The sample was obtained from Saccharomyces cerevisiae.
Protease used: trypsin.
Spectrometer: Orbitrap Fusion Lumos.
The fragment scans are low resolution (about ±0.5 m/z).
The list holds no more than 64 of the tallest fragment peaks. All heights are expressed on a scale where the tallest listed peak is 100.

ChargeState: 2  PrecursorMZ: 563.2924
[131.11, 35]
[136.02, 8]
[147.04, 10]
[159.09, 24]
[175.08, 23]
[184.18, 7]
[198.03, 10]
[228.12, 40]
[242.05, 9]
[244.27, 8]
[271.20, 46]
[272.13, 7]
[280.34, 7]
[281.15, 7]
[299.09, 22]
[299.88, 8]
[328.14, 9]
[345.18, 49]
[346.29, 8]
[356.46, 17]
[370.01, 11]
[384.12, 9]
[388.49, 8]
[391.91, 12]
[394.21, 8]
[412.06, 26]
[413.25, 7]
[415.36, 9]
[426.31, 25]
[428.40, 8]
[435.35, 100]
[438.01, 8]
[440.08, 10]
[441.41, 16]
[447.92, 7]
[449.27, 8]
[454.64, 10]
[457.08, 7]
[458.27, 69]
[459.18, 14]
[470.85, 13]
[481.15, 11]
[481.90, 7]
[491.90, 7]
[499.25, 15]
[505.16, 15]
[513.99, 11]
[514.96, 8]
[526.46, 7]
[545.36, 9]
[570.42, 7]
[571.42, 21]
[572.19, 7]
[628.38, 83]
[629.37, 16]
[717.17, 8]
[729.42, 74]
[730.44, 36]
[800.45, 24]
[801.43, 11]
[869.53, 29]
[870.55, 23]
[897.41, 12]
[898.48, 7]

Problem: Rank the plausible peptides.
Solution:
#1 SAS[+79.9663]ATGILGLR	high

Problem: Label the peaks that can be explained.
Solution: a2 at 131.11; b2 at 159.09; y1 at 175.08; b3-H3PO4 at 228.12; b4-H3PO4 at 299.09; y3-NH3 at 328.14; y3 at 345.18; y9-H3PO4 2+ at 435.35; b6-H3PO4 at 457.08; y4 at 458.27; y4 isotope at 459.18; y10-H3PO4 2+ at 470.85; b7-H3PO4 at 570.42; y5 at 571.42; y6 at 628.38; y6 isotope at 629.37; y7 at 729.42; y7 isotope at 730.44; y8 at 800.45; y8 isotope at 801.43; y9-H3PO4 at 869.53